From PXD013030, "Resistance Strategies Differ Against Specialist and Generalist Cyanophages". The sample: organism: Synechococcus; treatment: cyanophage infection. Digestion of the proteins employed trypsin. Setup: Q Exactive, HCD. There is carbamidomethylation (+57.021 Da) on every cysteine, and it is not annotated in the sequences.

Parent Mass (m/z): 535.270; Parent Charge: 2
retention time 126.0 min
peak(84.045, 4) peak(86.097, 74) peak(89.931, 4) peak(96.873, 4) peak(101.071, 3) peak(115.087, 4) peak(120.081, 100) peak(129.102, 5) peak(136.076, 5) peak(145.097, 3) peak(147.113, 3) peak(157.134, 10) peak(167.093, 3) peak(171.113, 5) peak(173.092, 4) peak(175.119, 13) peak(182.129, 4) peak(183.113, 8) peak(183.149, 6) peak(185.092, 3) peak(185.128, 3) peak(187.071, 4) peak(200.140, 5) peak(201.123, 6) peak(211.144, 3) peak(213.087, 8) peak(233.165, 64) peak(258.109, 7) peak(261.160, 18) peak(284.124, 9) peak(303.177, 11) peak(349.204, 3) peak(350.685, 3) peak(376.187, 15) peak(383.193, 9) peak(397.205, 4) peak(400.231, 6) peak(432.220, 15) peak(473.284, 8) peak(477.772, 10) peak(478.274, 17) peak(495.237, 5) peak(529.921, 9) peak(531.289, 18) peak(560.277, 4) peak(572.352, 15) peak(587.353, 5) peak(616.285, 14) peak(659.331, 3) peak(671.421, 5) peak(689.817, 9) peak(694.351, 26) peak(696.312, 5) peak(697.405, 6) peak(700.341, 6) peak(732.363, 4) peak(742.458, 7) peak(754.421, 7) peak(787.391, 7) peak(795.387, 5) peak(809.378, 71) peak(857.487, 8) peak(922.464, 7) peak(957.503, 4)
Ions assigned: y(1) at 175.119 | y(3) at 303.177 | y(4) at 432.220 | y(5) at 531.289 | y(6) at 694.351 | y(7) at 809.378 | y(8) at 922.464 | b(2) at 261.160 | b(3) at 376.187 | a(2) at 233.165 | int. EAG at 258.109 | immonium E-H2O at 84.045 | immonium L/I at 86.097 | immonium F at 120.081 | immonium Y at 136.076
Best match: FLDYVEAGR, probability 99%
Molecular formula: C49H72N12O15 | Intensity explained: 60% | Bond coverage: 7 of 8 | Observed mass: 1068.525 Da | Residues the ladder does not order: A7-G8
Apparently also in the isolation window: LPDAVVGQLR, charge 2, m/z 534.32; its peaks: b(2) at 211.144 | b(4) at 397.205 | y(4) at 473.284 | y(5) at 572.352 | y(6) at 671.421 | y(7) at 742.458 | y(8) at 857.487